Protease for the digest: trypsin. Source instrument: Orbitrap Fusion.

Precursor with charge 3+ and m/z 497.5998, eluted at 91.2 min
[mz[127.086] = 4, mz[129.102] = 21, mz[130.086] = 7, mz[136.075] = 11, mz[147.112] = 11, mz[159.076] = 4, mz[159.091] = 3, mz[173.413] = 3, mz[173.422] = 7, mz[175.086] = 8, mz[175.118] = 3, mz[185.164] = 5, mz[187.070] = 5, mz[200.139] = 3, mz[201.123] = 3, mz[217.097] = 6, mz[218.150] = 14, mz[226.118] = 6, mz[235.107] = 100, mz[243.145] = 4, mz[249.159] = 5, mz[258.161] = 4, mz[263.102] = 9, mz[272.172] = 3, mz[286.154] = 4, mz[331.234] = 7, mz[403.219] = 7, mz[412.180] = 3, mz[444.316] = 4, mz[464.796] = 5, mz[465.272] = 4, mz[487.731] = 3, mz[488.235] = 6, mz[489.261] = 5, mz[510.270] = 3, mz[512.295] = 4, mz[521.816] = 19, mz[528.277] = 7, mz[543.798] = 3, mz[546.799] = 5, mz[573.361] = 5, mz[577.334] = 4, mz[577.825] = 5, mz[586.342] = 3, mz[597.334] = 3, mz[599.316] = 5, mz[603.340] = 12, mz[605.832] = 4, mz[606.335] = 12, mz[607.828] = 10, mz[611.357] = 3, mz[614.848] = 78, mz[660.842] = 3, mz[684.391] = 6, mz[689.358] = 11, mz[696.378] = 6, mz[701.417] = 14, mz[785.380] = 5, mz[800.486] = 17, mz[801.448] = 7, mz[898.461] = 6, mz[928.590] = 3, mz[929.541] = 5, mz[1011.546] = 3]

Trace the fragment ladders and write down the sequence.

The precursor at m/z 497.5998, charge 3+, has a neutral mass of 1489.778 Da.

y ions in order from the C-terminus, measured from water plus a proton (19.018):
y1 147.112: +128.094 = K
y2 218.150: +71.038 = A
y3 331.234: +113.084 = L/I
y4 444.316: +113.082 = L/I
y5 573.361: +129.045 = E
y6 701.417: +128.056 = Q
y7 800.486: +99.069 = V
y8 928.590: +128.104 = K
The last y ion falls 562.19 short of MH+, which corresponds to a gap (residues unknown)

That gives (562.19 Da)KVQELLAK; these steps do not settle the rest. Read L as L or I.

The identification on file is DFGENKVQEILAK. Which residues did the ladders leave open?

- DFGEN: calculated 562.202, observed 562.19
The whole peptide comes to 1489.778 Da, against 1489.778 measured.

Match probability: 0.99
Fragment annotation:
- 129.102: y1-H2O
- 130.086: y1-NH3
- 147.112: y1
- 159.076: GE-CO internal
- 187.070: GE internal
- 200.139: y2-H2O
- 201.123: y2-NH3
- 218.150: y2
- 235.107: a2
- 243.145: NK internal
- 263.102: b2
- 331.234: y3
- 444.316: y4
- 464.796: y8 2+
- 521.816: y9 2+
- 573.361: y5
- 577.334: y10-H2O 2+
- 577.825: y10-NH3 2+
- 586.342: y10 2+
- 606.335: y11-NH3 2+
- 614.848: y11 2+
- 684.391: y6-NH3
- 701.417: y6
- 800.486: y7
- 928.590: y8